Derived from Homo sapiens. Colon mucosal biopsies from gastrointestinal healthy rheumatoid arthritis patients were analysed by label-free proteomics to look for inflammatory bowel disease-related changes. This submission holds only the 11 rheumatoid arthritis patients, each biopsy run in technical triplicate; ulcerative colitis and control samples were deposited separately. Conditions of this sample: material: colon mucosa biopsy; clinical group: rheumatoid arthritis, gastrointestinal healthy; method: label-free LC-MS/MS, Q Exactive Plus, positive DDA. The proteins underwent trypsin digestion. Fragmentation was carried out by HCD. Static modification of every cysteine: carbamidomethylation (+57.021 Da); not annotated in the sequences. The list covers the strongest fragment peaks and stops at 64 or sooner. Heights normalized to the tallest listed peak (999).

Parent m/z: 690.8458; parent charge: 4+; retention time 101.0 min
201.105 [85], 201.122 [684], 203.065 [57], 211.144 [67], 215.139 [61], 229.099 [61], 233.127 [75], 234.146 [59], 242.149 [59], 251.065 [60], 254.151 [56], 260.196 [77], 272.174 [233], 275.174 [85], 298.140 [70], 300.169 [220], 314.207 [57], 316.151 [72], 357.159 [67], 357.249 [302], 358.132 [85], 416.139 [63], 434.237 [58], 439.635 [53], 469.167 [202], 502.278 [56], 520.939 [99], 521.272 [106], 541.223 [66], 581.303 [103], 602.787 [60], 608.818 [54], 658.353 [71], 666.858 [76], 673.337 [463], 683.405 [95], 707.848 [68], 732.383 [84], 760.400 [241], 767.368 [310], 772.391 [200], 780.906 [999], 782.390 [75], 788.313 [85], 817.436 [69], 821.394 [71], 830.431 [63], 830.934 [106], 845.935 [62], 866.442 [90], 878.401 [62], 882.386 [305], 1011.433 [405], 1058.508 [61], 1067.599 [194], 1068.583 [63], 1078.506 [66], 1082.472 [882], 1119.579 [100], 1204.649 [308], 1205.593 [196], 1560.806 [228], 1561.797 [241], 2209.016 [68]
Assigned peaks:
  260.196 y2 +LK
  357.249 y3 +P
  683.405 y6 +PTQ
  1067.599 y9 +NNR
  1204.649 y10 +H
  666.858 y11^2+ +Q
  732.383 y12^2+ +M
  1560.806 y13 +P
  780.906 y13^2+
  520.939 y13^3+
  830.431 y14^2+ +V
  201.122 b2 +SL
  314.207 b3 +L
  658.353 y11-17^2+
  772.391 y13-17^2+
  298.140 LSN(deam)-18 internal
  316.151 LSN(deam) internal
  357.159 PMQ internal
  358.132 GDNA internal
  416.139 EGDN internal
  521.272 y13^3+ 13C
  830.934 y14^2+ 13C
  1561.797 y13 13C
Peptide: SLLSN(deam)VEGDNAVPMQHNNRPTQPLK 45% / SLLSNVEGDN(deam)AVPMQHNNRPTQPLK 45%
From protein: Carbonic anhydrase 1 (CA1, P00915)
Measured neutral mass: 2759.354 Da